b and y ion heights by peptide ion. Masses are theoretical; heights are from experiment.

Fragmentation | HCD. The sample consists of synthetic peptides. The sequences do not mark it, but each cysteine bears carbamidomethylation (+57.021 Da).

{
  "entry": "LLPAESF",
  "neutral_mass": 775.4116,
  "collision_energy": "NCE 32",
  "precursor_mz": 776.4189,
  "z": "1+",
  "mz_array": [166.086, 227.175, 253.118, 324.228, 382.161, 395.265, 453.198, 524.308, 550.251, 663.335],
  "intensity_array": [16, 8, 13, 4, 10, 1, 5, 2, 100, 4],
  "annotation": ["y1", "b2", "y2", "b3", "y3", "b4", "y4", "b5", "y5", "y6"]
}

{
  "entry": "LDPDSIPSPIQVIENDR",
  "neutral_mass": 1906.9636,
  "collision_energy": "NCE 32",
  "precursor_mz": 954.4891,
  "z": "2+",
  "mz_array": [175.119, 229.118, 404.189, 528.230, 533.231, 542.293, 634.336, 641.314, 646.315, 745.384, 873.442, 1083.579, 1170.611, 1267.664, 1380.748, 1467.780],
  "intensity_array": [5, 2, 3, 7, 3, 4, 4, 9, 4, 3, 4, 8, 4, 100, 2, 2],
  "annotation": ["y1", "b2", "y3", "b5", "y4", "y9²⁺", "y11²⁺", "b6", "y5", "y6", "y7", "y9", "y10", "y11", "y12", "y13"]
}

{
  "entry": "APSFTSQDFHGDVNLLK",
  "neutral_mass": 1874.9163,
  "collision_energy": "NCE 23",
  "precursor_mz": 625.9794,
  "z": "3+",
  "mz_array": [169.097, 256.129, 403.198, 448.253, 521.788, 559.749, 686.846, 737.370, 758.441, 808.871, 810.904, 834.363, 854.420, 902.947],
  "intensity_array": [13, 3, 3, 3, 27, 3, 13, 47, 7, 3, 23, 10, 100, 10],
  "annotation": ["b2", "b3", "b4", "y8²⁺", "y9²⁺", "b10²⁺", "y12²⁺", "y13²⁺", "y7", "b15²⁺", "y14²⁺", "b8", "y15²⁺", "y16²⁺"]
}

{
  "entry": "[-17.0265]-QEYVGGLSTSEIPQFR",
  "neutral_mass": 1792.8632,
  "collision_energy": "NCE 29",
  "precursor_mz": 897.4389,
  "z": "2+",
  "mz_array": [175.119, 322.187, 404.145, 450.246, 503.214, 547.299, 560.235, 617.257, 660.383, 695.870, 730.341, 789.425, 817.373, 876.457, 977.505, 1064.537, 1177.621, 1234.643, 1291.664],
  "intensity_array": [7, 9, 16, 2, 17, 100, 18, 42, 15, 1, 16, 7, 5, 15, 16, 38, 5, 7, 19],
  "annotation": ["y1", "y2", "b3", "y3", "b4", "y4", "b5", "b6", "y5", "y13²⁺", "b7", "y6", "b8", "y7", "y8", "y9", "y10", "y11", "y12"]
}

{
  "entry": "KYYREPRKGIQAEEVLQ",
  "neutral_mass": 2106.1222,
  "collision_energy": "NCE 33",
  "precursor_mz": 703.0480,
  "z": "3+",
  "mz_array": [147.076, 260.160, 611.330, 710.396, 740.373, 745.915, 810.436, 874.958, 924.492, 981.034],
  "intensity_array": [100, 37, 3, 3, 8, 3, 13, 81, 38, 23],
  "annotation": ["y1", "y2", "b4", "b11²⁺", "b5", "b12²⁺", "b13²⁺", "b14²⁺", "b15²⁺", "b16²⁺"]
}

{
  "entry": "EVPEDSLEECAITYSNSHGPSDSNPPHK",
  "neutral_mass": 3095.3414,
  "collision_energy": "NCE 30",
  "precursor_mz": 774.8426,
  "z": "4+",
  "mz_array": [147.113, 227.122, 229.118, 284.172, 381.224, 478.277, 575.592, 586.776, 630.292, 657.273, 679.352, 687.313, 730.829, 770.357, 794.379, 812.361, 862.885, 899.399, 919.427, 954.945, 956.751, 978.464, 1028.442, 1034.961, 1035.485, 1099.482, 1164.003, 1172.544, 1259.510],
  "intensity_array": [2, 1, 14, 5, 7, 34, 2, 10, 5, 3, 10, 8, 30, 5, 3, 48, 100, 5, 38, 20, 8, 13, 4, 9, 37, 8, 4, 3, 6],
  "annotation": ["y1", "y6³⁺", "b2", "y2", "y3", "y4", "y16³⁺", "y11²⁺", "y12²⁺", "b6", "y6", "y13²⁺", "y14²⁺", "b7", "y7", "y15²⁺", "y16²⁺", "b8", "y17²⁺", "y18²⁺", "y26³⁺", "y9", "b9", "y19²⁺", "y10", "y20²⁺", "y21²⁺", "y11", "b11"]
}

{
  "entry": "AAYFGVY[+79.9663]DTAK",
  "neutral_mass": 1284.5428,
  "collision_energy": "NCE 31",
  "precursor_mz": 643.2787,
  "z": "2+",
  "mz_array": [143.081, 147.113, 218.150, 306.145, 319.198, 388.665, 417.176, 434.225, 490.710, 510.235, 572.242, 677.254, 776.323, 833.344, 980.412, 1143.476],
  "intensity_array": [6, 5, 2, 26, 8, 1, 1, 4, 18, 1, 3, 23, 12, 100, 46, 6],
  "annotation": ["b2", "y1", "y2", "b3", "y3", "y6²⁺", "y7²⁺", "y4", "y8²⁺", "b5", "y9²⁺", "y5", "y6", "y7", "y8", "y9"]
}

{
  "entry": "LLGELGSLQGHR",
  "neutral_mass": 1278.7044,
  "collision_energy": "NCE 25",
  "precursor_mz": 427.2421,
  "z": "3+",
  "mz_array": [175.119, 227.175, 284.197, 305.675, 312.178, 349.191, 369.199, 377.701, 413.239, 434.243, 497.258, 498.765, 527.275, 583.817, 610.342, 670.377, 697.374, 754.395, 867.480],
  "intensity_array": [5, 17, 2, 2, 3, 3, 18, 15, 3, 36, 21, 6, 100, 29, 11, 2, 10, 35, 10],
  "annotation": ["y1", "b2", "b3", "y5²⁺", "y2", "y6²⁺", "y3", "y7²⁺", "b4", "y8²⁺", "y4", "y9²⁺", "y10²⁺", "y11²⁺", "y5", "b7", "y6", "y7", "y8"]
}

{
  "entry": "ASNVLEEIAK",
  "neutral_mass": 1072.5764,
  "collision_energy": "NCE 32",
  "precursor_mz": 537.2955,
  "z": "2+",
  "mz_array": [147.113, 159.076, 218.150, 273.119, 331.234, 372.188, 401.239, 460.277, 485.272, 589.319, 702.403, 801.472, 915.515, 1002.547],
  "intensity_array": [7, 14, 12, 23, 9, 20, 1, 12, 5, 37, 100, 26, 20, 4],
  "annotation": ["y1", "b2", "y2", "b3", "y3", "b4", "y7²⁺", "y4", "b5", "y5", "y6", "y7", "y8", "y9"]
}

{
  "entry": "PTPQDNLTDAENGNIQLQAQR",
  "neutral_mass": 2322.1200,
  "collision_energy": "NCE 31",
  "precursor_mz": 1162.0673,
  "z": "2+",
  "mz_array": [175.119, 199.108, 303.178, 374.215, 424.219, 502.273, 539.246, 615.357, 653.289, 743.416, 766.373, 856.500, 867.421, 970.543, 982.448, 1027.564, 1063.017, 1113.541, 1141.607, 1182.527, 1270.650, 1341.687, 1456.714, 1557.762, 1670.846, 1784.889, 1899.916],
  "intensity_array": [40, 15, 26, 68, 10, 63, 21, 62, 7, 72, 12, 25, 6, 15, 10, 60, 100, 6, 66, 4, 47, 78, 53, 76, 22, 19, 13],
  "annotation": ["y1", "b2", "y2", "y3", "b4", "y4", "b5", "y5", "b6", "y6", "b7", "y7", "b8", "y8", "b9", "y9", "y19²⁺", "y20²⁺", "y10", "b11", "y11", "y12", "y13", "y14", "y15", "y16", "y17"]
}

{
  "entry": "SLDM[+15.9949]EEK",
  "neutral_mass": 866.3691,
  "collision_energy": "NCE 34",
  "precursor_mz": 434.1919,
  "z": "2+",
  "mz_array": [147.113, 201.123, 276.155, 316.150, 390.676, 405.198, 552.233, 667.260, 780.344],
  "intensity_array": [56, 49, 64, 7, 4, 19, 29, 100, 8],
  "annotation": ["y1", "b2", "y2", "b3", "y6²⁺", "y3", "y4", "y5", "y6"]
}

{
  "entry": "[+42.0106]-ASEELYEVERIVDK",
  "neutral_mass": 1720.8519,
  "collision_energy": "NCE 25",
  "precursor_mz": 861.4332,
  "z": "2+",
  "mz_array": [147.113, 201.087, 262.140, 330.130, 361.208, 459.172, 474.292, 572.256, 575.809, 624.791, 630.393, 632.351, 681.333, 696.872, 735.320, 759.436, 761.393, 804.909, 858.504, 864.362, 963.431, 987.547, 1150.610, 1248.574, 1263.694, 1361.658, 1460.727, 1575.754],
  "intensity_array": [43, 7, 73, 27, 35, 100, 13, 68, 7, 24, 22, 22, 5, 26, 28, 26, 9, 37, 29, 16, 7, 47, 66, 15, 21, 15, 28, 12],
  "annotation": ["y1", "b2", "y2", "b3", "y3", "b4", "y4", "b5", "y9²⁺", "b10²⁺", "y5", "y10²⁺", "b11²⁺", "y11²⁺", "b6", "y6", "y12²⁺", "y13²⁺", "y7", "b7", "b8", "y8", "y9", "b10", "y10", "b11", "b12", "b13"]
}

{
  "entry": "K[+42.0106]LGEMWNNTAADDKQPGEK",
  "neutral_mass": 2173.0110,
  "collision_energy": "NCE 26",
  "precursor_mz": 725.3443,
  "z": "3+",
  "mz_array": [147.113, 284.197, 341.218, 343.695, 430.230, 470.261, 494.241, 558.761, 601.301, 637.305, 686.383, 694.326, 787.381, 801.410, 852.886, 916.437, 917.407, 945.918, 987.474, 1002.460, 1058.511, 1159.559, 1273.602, 1387.645],
  "intensity_array": [2, 16, 5, 2, 13, 4, 2, 2, 3, 2, 3, 6, 14, 2, 17, 3, 7, 100, 8, 16, 7, 3, 2, 2],
  "annotation": ["y1", "b2", "b3", "y6²⁺", "y4", "b4", "y9²⁺", "b9²⁺", "b5", "y12²⁺", "y6", "y13²⁺", "b6", "y7", "y15²⁺", "y8", "y16²⁺", "y17²⁺", "y9", "y18²⁺", "y10", "y11", "y12", "y13"]
}